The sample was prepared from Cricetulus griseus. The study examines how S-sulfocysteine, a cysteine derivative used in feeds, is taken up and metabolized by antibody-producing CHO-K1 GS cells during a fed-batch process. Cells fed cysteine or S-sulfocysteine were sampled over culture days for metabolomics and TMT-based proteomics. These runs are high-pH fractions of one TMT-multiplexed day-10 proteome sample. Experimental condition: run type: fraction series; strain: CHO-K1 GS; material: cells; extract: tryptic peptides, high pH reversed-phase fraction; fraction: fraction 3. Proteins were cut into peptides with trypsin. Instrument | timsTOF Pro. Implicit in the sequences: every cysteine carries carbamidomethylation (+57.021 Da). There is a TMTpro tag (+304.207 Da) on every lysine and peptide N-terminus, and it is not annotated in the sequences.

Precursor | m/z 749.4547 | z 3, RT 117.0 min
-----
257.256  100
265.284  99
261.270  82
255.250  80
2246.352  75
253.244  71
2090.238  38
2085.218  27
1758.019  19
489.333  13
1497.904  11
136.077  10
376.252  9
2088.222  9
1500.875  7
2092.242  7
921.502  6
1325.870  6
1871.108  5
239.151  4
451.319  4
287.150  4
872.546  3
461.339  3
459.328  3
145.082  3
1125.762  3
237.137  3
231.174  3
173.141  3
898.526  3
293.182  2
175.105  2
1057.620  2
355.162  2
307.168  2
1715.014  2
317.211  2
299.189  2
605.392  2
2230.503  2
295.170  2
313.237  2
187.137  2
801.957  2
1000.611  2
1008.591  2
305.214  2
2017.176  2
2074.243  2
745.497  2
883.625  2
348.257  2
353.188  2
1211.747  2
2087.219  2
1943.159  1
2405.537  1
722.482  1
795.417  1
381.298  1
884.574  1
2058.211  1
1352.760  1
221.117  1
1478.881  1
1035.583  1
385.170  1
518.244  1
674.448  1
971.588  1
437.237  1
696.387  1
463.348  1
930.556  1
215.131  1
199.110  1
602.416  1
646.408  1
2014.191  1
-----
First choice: ALPYGDISELKK - 90%
Formula: C85[13C]21H175N17[15N]6O28
Precursor mass error: -3.6 ppm
Share of listed intensity explained: 22%
Bonds covered: 7 of 11
Order not shown by the fragments: P3-Y4, G5-D6, I7-S8, E9-L10
What each peak is: 451.32 [y1]; 883.63 [y2]; 1125.76 [y4]; 1325.87 [y6]; 1497.90 [y8]; 1758.02 [y10]; 1871.11 [y11]; 376.25 [b1]; 489.33 [b2]; 921.50 [b6]; 898.53 [b11(2+)]; 348.26 [a1]; 461.34 [a2]; 2246.35 [parent]; 136.08 [immonium Y]; 305.21 [tag ion]